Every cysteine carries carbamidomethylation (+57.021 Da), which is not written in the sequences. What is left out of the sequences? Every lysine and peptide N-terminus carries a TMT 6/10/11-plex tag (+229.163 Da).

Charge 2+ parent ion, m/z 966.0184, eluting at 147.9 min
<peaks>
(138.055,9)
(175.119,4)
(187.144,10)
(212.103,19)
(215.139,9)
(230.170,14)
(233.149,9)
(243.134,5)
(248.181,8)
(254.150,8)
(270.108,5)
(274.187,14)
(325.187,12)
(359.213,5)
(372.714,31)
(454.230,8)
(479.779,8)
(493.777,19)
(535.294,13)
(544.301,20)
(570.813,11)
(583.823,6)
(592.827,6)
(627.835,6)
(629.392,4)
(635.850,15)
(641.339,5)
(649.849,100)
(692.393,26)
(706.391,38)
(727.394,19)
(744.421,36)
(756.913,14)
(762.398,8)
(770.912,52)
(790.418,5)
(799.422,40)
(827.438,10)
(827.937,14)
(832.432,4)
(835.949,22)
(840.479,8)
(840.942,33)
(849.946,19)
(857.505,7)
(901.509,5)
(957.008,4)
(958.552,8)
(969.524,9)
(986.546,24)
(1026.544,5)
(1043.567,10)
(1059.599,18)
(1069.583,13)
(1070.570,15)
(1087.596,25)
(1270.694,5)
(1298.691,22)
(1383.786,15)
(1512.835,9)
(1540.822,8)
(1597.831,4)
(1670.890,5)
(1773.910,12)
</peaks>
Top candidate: GSRVDIETPNLEGTLT
Conf.: 99%
Modifications: only the fixed ones
Chemical formula: C79[13C]4H140N21[15N]O30
Precursor mass error: +0.6 ppm
Protein match: Neuroblast differentiation-associated protein AHNAK (AHNAK, Q09666)
Observed mass: 1930.022 Da
Residues whose order the peaks leave open: G1-V4, L15-T16
Annotation:
649.849	b10^2
770.912	b12^2
799.422	b13^2
706.391	b11^2
744.421	b5
840.942	b14-H2O^2
1087.596	b8
986.546	b7
1298.691	b10
544.301	b8^2
849.946	b14^2
727.394	b5-NH3
212.103	int. PN
1059.599	a8
1070.570	b8-NH3
230.170	whole tag
1069.583	b8-H2O
535.294	b8-H2O^2
325.187	int. PNL
215.139	y2-H2O
969.524	b7-NH3
233.149	y2
958.552	a7
1540.822	b12
454.230	int. PNLE
762.398	b12-NH3^2
840.479	b6-NH3
857.505	b6
592.827	b9^2
583.823	b9-H2O^2
243.134	int. IE
790.418	b13-H2O^2
1270.694	a10
641.339	b10-NH3^2
629.392	b4
1597.831	b13
957.008	p-H2O^2

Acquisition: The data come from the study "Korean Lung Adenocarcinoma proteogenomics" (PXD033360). Species sampled: Homo sapiens. Cryo-pulverized tissue lysed in 8 M urea, reduced, alkylated, LysC/trypsin digested, TMT 10-plex labelled, high-pH reversed-phase fractionated (24 fractions), nanoLC C18 50 cm, 180 min gradient, Q Exactive DDA HCD. The sample was digested using trypsin. Instrument: Q Exactive (fragmentation by HCD).